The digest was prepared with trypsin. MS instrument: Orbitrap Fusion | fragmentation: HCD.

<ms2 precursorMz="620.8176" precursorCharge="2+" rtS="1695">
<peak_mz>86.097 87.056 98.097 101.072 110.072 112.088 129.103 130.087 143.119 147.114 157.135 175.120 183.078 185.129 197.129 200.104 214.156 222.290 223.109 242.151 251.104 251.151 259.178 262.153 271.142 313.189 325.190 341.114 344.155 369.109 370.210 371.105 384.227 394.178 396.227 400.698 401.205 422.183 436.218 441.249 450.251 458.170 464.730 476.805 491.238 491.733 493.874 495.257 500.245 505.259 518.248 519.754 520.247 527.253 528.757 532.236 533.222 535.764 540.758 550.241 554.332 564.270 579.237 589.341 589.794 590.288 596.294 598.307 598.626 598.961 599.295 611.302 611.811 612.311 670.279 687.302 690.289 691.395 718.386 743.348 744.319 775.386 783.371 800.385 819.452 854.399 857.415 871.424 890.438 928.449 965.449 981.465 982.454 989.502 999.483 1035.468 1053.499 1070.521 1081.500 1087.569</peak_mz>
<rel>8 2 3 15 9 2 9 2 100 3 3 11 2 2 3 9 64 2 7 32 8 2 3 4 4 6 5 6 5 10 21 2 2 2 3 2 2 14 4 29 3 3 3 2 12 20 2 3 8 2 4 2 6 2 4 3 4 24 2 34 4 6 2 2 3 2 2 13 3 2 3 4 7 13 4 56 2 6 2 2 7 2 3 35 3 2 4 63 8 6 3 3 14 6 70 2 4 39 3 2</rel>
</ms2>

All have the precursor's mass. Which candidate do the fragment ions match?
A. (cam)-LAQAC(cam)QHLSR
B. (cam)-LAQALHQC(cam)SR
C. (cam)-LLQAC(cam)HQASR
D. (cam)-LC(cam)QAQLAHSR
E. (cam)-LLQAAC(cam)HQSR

B; (cam)-LAQALHQC(cam)SR.

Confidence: probable
Peak identities: L/I immonium (86.097) | Q immonium (101.072) | H immonium (110.072) | R-NH3 immonium (112.088) | a1 (143.119) | internal AL-CO (157.135) | y1 (175.120) | internal AL (185.129) | internal AQ (200.104) | a2 (214.156) | b2 (242.151) | internal LH (251.151) | y2 (262.153) | internal AQA (271.142) | internal QAL (313.189) | y5++ (344.155) | b3 (370.210) | internal AQAL (384.227) | y6++ (400.698) | y3 (422.183) | y7++ (436.218) | b4 (441.249) | internal QALH (450.251) | y8-H2O++ (491.238) | y8-NH3++ (491.733) | y8++ (500.245) | y9-NH3++ (527.253) | y4-H2O (532.236) | y4-NH3 (533.222) | y9++ (535.764) | y4 (550.241) | b5 (554.332) | precursor-H2O++ (611.811) | y5-NH3 (670.279) | y5 (687.302) | b6 (691.395) | y6 (800.385) | b7 (819.452) | y7-NH3 (854.399) | y7 (871.424) | y8-H2O (981.465) | y8-NH3 (982.454) | y8 (999.483) | y9-NH3 (1053.499) | y9 (1070.521)